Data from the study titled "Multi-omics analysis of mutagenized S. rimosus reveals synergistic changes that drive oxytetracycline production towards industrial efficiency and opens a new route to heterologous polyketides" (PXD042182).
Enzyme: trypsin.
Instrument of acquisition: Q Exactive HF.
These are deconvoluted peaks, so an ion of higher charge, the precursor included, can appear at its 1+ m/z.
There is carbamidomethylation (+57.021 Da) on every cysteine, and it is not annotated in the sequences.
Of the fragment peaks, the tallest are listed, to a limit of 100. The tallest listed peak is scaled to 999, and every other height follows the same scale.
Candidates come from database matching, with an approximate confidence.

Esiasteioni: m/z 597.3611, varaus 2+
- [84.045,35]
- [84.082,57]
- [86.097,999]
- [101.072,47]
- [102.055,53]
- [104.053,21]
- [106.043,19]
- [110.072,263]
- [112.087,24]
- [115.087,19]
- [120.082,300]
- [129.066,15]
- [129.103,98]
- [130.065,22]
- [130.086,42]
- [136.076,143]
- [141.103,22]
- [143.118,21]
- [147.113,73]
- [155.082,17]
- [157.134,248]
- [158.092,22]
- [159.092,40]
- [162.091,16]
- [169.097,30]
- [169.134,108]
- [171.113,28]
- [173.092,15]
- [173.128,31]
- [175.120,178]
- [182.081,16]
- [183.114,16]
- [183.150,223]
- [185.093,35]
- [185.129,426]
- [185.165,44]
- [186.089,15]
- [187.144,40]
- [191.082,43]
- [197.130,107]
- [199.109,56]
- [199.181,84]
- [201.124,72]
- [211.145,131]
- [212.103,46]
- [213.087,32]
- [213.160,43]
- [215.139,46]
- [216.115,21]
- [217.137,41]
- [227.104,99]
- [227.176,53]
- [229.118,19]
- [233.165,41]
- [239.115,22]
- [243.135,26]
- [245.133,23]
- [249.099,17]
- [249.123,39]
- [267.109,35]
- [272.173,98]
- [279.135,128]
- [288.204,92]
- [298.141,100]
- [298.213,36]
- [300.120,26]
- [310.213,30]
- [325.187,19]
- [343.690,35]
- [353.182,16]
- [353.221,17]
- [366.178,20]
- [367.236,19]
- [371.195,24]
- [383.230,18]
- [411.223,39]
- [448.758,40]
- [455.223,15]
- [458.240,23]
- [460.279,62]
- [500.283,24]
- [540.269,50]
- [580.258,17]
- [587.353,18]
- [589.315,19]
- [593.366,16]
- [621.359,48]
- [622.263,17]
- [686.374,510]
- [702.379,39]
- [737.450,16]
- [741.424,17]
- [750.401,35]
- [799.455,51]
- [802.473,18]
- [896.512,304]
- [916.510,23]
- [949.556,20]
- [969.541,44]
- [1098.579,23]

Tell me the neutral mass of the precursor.
1192.708 Da = 2 × (m/z − 1.00728).

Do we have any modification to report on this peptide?
No, none to report.

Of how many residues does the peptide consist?
11 residues in total.

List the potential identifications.
ALLPLPEALEK
Conf.: confident, 99%

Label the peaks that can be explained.
- 86.097: imm(L/I)
- 686.374: y6
- 185.129: b2
- 896.512: y8
- 157.134: a2
- 183.150: internal LP-CO
- 211.145: internal LP
- 298.141: internal PEA
- 227.104: internal PE
- 129.103: y1-H2O
- 199.181: internal LL-CO
- 147.113: y1
- 460.279: y4
- 84.082: imm(K-NH3)
- 199.109: internal PE-CO
- 227.176: internal LL
- 102.055: imm(E)
- 799.455: y7
- 540.269: internal PEALE
- 621.359: internal PLPEAL
- 215.139: internal LE-CO
- 130.086: y1-NH3
- 448.758: y8²⁺
- 411.223: internal LPEA
- 298.213: b3
- 343.690: y6²⁺
- 84.045: imm(E-H2O)
- 243.135: internal LE
- 589.315: y5

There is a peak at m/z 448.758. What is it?
The peak at m/z 448.758 comes from y8²⁺, that is, the last 8 residues (PLPEALEK), charge 2+.

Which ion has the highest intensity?
For m/z 86.097, the assignment is imm(L/I): the immonium ion of leucine or isoleucine.

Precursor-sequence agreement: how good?
We calculate m/z 597.3606, so the error is +0.8 ppm.